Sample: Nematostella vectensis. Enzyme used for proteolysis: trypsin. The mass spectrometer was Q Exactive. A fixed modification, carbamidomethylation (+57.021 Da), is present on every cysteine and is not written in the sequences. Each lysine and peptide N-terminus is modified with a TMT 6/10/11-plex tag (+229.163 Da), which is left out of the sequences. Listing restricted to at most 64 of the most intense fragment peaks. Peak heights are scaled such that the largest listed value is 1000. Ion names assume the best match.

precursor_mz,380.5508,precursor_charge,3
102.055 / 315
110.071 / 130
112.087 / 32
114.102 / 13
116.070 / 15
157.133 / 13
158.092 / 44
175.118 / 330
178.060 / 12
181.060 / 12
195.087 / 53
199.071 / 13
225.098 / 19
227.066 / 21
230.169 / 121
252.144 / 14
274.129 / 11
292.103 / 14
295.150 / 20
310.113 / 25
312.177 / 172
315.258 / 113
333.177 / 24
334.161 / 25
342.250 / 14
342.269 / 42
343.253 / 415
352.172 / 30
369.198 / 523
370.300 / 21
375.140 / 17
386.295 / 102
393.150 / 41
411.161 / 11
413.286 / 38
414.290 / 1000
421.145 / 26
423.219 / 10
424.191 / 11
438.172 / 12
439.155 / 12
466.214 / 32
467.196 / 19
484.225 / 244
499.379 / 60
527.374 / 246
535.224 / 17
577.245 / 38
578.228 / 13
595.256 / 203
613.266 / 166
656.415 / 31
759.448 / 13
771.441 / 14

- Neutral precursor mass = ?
  (m/z − 1.00728) × 3 = 1138.631 Da.

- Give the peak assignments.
  175.118 = y1, 312.177 = y2, 369.198 = y3, 484.225 = y4, 613.266 = y5, 343.253 = b1, 414.290 = b2, 527.374 = b3, 656.415 = b4, 771.441 = b5, 158.092 = y1-NH3, 295.150 = y2-NH3, 352.172 = y3-NH3, 466.214 = y4-H2O, 467.196 = y4-NH3, 595.256 = y5-H2O, 315.258 = a1, 386.295 = a2, 499.379 = a3, 195.087 = internal-GH, 310.113 = internal-DGH, 439.155 = internal-EDGH, 102.055 = imm E, 110.071 = imm H, 112.087 = imm R-NH3, 230.169 = whole tag

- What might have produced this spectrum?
  IAIEDGHR - firm, 99%

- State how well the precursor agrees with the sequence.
  The expected m/z is 380.5505, making the error +0.7 ppm.

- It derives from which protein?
  GOLD domain-containing protein (NEMVEDRAFT_v1g237333, A7SKI6), residues 82 to 89.